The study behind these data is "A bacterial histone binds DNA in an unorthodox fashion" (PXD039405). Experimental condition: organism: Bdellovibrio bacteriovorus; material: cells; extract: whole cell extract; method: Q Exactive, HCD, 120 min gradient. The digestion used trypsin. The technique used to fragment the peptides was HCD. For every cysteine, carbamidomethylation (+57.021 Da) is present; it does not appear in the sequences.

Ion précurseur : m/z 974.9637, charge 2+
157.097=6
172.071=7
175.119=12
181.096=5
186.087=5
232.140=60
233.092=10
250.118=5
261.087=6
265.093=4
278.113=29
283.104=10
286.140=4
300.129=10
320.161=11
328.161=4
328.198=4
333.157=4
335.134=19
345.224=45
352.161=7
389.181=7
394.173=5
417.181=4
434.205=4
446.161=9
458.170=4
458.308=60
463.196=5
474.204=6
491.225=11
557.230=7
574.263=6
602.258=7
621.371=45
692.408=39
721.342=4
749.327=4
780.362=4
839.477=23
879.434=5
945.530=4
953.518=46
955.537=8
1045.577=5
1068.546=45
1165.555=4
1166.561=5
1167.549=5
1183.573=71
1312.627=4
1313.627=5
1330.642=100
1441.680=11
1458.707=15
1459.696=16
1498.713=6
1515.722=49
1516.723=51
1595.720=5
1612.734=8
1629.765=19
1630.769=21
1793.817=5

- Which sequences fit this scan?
  GVYNGQFDDNFAYLLGR
How sure: 0.99

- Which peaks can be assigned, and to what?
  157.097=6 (b2)
172.071=7 (int(NG))
175.119=12 (y1)
181.096=5 (unassigned)
186.087=5 (int(GQ))
232.140=60 (y2)
233.092=10 (unassigned)
250.118=5 (int(YN-CO))
261.087=6 (unassigned)
265.093=4 (unassigned)
278.113=29 (int(YN))
283.104=10 (unassigned)
286.140=4 (unassigned)
300.129=10 (int(NGQ))
320.161=11 (b3)
328.161=4 (unassigned)
328.198=4 (y3-NH3)
333.157=4 (int(GQF))
335.134=19 (int(YNG))
345.224=45 (y3)
352.161=7 (unassigned)
389.181=7 (unassigned)
394.173=5 (unassigned)
417.181=4 (b4-NH3)
434.205=4 (b4)
446.161=9 (unassigned)
458.170=4 (unassigned)
458.308=60 (y4)
463.196=5 (int(YNGQ))
474.204=6 (unassigned)
491.225=11 (b5)
557.230=7 (unassigned)
574.263=6 (unassigned)
602.258=7 (b6-NH3)
621.371=45 (y5)
692.408=39 (y6)
721.342=4 (y12-NH3++)
749.327=4 (b7-NH3)
780.362=4 (unassigned)
839.477=23 (y7)
879.434=5 (unassigned)
945.530=4 (unassigned)
953.518=46 (y8)
955.537=8 (unassigned)
1045.577=5 (unassigned)
1068.546=45 (y9)
1165.555=4 (y10-H2O)
1166.561=5 (y10-H2O M+1)
1167.549=5 (unassigned)
1183.573=71 (y10)
1312.627=4 (y11-H2O)
1313.627=5 (y11-NH3)
1330.642=100 (y11)
1441.680=11 (y12-NH3)
1458.707=15 (y12)
1459.696=16 (unassigned)
1498.713=6 (unassigned)
1515.722=49 (y13)
1516.723=51 (y13 M+1)
1595.720=5 (unassigned)
1612.734=8 (y14-NH3)
1629.765=19 (y14)
1630.769=21 (y14 M+1)
1793.817=5 (unassigned)